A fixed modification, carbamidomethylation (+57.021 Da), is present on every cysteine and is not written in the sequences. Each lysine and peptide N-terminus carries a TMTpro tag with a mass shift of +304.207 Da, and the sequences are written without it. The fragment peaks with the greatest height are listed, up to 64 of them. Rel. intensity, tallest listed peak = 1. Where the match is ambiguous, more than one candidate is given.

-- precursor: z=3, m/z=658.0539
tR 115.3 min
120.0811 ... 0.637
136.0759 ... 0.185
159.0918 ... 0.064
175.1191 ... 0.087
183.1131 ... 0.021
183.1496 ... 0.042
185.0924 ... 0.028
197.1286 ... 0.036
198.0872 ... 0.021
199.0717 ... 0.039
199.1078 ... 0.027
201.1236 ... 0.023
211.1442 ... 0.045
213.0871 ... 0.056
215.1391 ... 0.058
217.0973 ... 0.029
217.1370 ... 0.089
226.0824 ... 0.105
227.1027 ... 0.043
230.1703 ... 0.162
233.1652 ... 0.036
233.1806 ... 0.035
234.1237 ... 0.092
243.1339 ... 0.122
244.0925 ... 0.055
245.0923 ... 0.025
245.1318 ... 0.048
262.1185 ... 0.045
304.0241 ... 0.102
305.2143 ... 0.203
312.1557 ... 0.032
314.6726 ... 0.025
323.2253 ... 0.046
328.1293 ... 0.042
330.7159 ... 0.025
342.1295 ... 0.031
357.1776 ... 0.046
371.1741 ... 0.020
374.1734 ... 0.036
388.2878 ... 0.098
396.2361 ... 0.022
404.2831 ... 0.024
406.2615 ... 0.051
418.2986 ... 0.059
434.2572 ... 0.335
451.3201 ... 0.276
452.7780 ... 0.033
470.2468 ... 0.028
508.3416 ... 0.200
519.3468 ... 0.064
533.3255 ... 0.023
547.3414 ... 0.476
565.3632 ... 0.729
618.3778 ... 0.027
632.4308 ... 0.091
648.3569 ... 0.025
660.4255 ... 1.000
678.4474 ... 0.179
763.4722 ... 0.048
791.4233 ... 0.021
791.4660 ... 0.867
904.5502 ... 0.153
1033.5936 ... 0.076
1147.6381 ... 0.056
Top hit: ELLMLENFIGGK
Probability correct: 99%
Competing matches: none close
Elemental formula: C78[13C]14H152N16[15N]4O24S
Calculated monoisotopic mass: 1971.1360 Da
Error: +2.0 ppm
Order not shown by the fragments: none
Explained peaks:
mz,ion
120.0811,imm(F)
215.1391,LE-28 internal
217.1370,LM-28 internal
226.0824,EN-18 internal
234.1237,NF-28 internal
243.1339,LE internal
244.0925,EN internal
245.1318,LM internal
262.1185,NF internal
305.2143,intact tag
357.1776,LEN internal
374.1734,MLE internal
406.2615,a1
434.2572,b1
451.3201,y1
508.3416,y2
519.3468,a2
547.3414,b2
565.3632,y3
632.4308,a3
648.3569,y9-17^2
660.4255,b3
678.4474,y4
763.4722,a4
791.4660,b4
904.5502,b5
1033.5936,b6
1147.6381,b7

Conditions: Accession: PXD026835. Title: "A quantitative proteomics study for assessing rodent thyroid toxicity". The sample is from Rattus norvegicus. Recorded for this sample: strain: Wistar (RjHan:WI), male; material: liver; fraction: 2. Proteins were digested with trypsin. MS instrument: Q Exactive HF | fragmentation: HCD.